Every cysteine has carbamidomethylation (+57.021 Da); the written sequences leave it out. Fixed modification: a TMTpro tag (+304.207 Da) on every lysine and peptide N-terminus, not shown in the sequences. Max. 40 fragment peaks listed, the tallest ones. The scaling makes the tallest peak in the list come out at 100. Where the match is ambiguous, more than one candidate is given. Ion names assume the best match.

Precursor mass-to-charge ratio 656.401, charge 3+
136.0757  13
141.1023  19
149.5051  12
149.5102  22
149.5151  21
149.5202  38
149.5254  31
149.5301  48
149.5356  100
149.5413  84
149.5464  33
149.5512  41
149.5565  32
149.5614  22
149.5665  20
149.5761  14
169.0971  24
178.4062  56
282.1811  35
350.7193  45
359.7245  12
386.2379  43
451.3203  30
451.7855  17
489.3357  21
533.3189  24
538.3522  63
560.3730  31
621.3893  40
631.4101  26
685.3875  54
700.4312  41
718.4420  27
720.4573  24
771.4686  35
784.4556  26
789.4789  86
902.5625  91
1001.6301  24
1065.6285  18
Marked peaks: 282.1811 = internal ALP; 451.3203 = y1; 489.3357 = b2; 533.3189 = y7 2+; 538.3522 = y2; 560.3730 = b3; 621.3893 = y3-CH4SO; 631.4101 = b4; 685.3875 = y3; 700.4312 = b5-H2O; 718.4420 = b5; 720.4573 = y4-CH4SO; 771.4686 = b6-H2O; 784.4556 = y4; 789.4789 = b6; 902.5625 = b7; 1001.6301 = y7-CH4SO; 1065.6285 = y7
Candidate: ALAASALPALVM(ox)SK, near certain
Calculated mass: 1966.1782 Da
Bonds covered: 10 of 13
Neutral mass: 1966.181 Da
Specificity: one end was not made by the enzyme

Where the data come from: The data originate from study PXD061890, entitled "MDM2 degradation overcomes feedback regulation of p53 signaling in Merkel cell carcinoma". In terms of species, the sample is from Homo sapiens. Protein digestion was performed with trypsin. The mass spectrometer used was Orbitrap Fusion Lumos, with HCD as the fragmentation method.